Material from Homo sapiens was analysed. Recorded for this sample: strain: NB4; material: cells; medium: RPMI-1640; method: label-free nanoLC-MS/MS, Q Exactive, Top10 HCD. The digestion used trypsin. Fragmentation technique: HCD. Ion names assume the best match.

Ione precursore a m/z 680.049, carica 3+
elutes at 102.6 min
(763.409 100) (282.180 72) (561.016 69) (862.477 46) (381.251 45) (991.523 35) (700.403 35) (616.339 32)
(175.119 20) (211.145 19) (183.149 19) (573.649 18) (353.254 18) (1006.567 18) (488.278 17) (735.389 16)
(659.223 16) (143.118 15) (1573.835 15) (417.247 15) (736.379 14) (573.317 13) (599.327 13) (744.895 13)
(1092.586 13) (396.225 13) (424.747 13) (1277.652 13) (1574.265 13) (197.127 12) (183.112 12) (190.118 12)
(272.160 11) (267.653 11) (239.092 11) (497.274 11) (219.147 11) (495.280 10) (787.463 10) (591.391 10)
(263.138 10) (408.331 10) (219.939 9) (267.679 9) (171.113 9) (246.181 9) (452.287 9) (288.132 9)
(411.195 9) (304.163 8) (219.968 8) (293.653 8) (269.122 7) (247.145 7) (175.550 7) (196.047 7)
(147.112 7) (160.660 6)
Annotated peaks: 143.118 is a2, 171.113 is b2, 175.119 is y1, 282.180 is int. PLA, 304.163 is y2, 353.254 is a4, 381.251 is b4, 396.225 is int. PLGQ, 417.247 is y3, 452.287 is b5, 488.278 is y4, 497.274 is int. PLGQT, 591.391 is int. PLAVPL, 616.339 is y5, 735.389 is y13-H2O++, 763.409 is y6, 862.477 is y7, 991.523 is y8, 1277.652 is y11
Leading candidate: AVPLAVPLGQTEVFQALQ(deam)R 0.99
Modified residues: deamidation on Q18
Theoretical neutral mass: 2037.1259 Da
Matched intensity: 49%
Bonds covered: 12 of 18
Protein: THO complex subunit 6 (THOC6, Q86W42)
Protein positions: 4-22
Species: Homo sapiens
Residues whose order the peaks leave open: A1-V2, P3-L4, V6-L8, G9-T11